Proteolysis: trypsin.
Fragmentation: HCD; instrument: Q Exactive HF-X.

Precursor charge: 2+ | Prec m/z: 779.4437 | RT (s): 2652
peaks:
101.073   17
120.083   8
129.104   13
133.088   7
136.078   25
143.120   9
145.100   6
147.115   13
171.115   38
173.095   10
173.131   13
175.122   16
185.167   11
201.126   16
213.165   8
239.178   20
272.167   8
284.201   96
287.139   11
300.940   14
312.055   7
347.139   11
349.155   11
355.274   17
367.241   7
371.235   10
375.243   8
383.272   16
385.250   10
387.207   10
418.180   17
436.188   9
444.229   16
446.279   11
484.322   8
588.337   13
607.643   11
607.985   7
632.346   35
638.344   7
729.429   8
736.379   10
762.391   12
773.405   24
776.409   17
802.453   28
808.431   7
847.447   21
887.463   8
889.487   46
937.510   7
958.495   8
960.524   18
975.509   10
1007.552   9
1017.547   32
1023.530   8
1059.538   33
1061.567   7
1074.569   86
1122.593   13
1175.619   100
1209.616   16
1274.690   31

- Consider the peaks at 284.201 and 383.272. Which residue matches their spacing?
  Peak-to-peak difference 99.071; matches valine (V), residue mass 99.068.

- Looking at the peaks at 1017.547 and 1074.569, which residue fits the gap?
  Spacing 57.022 -> glycine (G), residue mass 57.021.

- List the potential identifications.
  VAIVTGGASGIGEATVR
Estimated probability: 99%

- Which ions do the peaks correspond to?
  * 1175.619 = y13
* 284.201 = b3
* 1074.569 = y12
* 889.487 = y9
* 171.115 = b2
* 632.346 = y6
* 1017.547 = y11
* 1274.690 = y14
* 802.453 = y8
* 960.524 = y10
* 355.274 = a4
* 175.122 = y1
* 383.272 = b4
* 201.126 = internal VT
* 173.131 = internal VT-CO
* 446.279 = y4
* 185.167 = internal IV-CO
* 287.139 = internal TGGA
* 173.095 = internal AT
* 371.235 = internal IVTG
* 385.250 = internal AIVT
* 143.120 = a2
* 484.322 = b5
* 213.165 = internal IV
* 375.243 = y3
* 145.100 = internal AT-CO

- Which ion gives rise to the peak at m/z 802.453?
  The annotation at m/z 802.453 is y8, which stands for the last 8 residues (GIGEATVR), charge 1+.

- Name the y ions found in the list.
  y1, y3, y4, y6, y8, y9, y10, y11, y12, y13 and y14.